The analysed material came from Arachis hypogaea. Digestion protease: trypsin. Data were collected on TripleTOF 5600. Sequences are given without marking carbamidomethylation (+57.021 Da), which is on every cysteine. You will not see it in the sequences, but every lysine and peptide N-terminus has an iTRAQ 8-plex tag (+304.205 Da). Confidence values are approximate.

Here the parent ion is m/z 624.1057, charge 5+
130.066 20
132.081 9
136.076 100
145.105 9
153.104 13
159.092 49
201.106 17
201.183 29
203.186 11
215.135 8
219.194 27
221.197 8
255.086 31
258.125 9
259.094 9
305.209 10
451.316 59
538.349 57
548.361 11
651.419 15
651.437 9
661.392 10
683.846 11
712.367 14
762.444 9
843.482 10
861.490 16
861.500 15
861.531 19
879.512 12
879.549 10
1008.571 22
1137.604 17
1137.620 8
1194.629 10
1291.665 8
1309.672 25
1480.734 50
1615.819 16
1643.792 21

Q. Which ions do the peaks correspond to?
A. y1 451.316; y2 538.349; y3 651.437; y5 879.512; b3 661.392; b4 762.444; b5 861.500; b6 1008.571; b7 1137.620; b8 1194.629; b9 1309.672; b10^2+ 683.846; b11^2+ 712.367; b12 1480.734; b13 1643.792; y5-H2O 861.531; b5-H2O 843.482; b9-H2O 1291.665; int AW 258.125; imm. Y 136.076; imm. W 159.092; tag ion 305.209

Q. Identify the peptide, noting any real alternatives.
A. RAETVFEGDGGGYYAWSSPMLSK
Conf.: 99%

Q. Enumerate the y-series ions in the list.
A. y1, y2, y3 and y5.